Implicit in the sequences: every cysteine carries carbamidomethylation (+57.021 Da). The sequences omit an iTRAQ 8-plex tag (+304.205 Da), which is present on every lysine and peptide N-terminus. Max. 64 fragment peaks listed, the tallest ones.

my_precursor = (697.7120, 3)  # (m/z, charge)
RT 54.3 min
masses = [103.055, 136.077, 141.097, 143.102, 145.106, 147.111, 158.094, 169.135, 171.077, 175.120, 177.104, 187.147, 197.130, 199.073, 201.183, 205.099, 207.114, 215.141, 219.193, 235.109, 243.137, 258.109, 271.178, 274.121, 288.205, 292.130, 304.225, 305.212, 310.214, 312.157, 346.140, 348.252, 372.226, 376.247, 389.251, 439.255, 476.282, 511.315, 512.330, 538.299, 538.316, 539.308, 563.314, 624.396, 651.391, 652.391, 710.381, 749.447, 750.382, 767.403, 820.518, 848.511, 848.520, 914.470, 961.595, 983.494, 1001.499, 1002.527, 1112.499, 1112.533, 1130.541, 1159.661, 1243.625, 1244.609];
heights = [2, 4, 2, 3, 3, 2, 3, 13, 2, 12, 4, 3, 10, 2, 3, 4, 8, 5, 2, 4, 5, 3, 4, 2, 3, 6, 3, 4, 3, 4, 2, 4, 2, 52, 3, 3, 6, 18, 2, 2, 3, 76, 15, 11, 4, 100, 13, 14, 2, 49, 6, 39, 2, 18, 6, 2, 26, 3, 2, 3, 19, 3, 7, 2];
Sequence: AYLPVIESFGFSSTLR
Estimated confidence: 99%
Other candidates: none close
Formula: C91[13C]7H151N22[15N]O27
Theoretical neutral mass: 2090.1355 Da
Error: -10.2 ppm
Matched intensity: 79%
Bonds covered: 15 of 15
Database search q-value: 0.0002
Measured neutral mass: 2090.114 Da
Assignments:
ion	m/z
y1+	175.120
y2+	288.205
y3+	389.251
y4+	476.282
y5+	563.314
y6+	710.381
y7+	767.403
y8+	914.470
y9+	1001.499
y10+	1130.541
y11+	1243.625
b1+	376.247
b2+	539.308
b3+	652.391
b4+	749.447
b5+	848.520
b6+	961.595
y1-NH3+	158.094
y2-NH3+	271.178
y3-NH3+	372.226
y7-NH3+	750.382
y9-H2O+	983.494
y10-H2O+	1112.533
b8-H2O+	1159.661
a1+	348.252
a2+	511.315
a3+	624.396
a5+	820.518
SF-CO internal	207.114
SF internal	235.109
SFG internal	292.130
LPV internal	310.214
PVIE internal	439.255
imm(Y)	136.077
cleaved tag	305.212

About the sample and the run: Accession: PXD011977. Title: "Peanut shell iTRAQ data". Sample organism: Arachis hypogaea. Conditions of this sample: run type: fraction series; material: shell; extract: high-pH reversed-phase peptide fraction; itraq channels: mixed treatment conditions. Peptides were generated by digestion with trypsin. Spectra from TripleTOF 5600.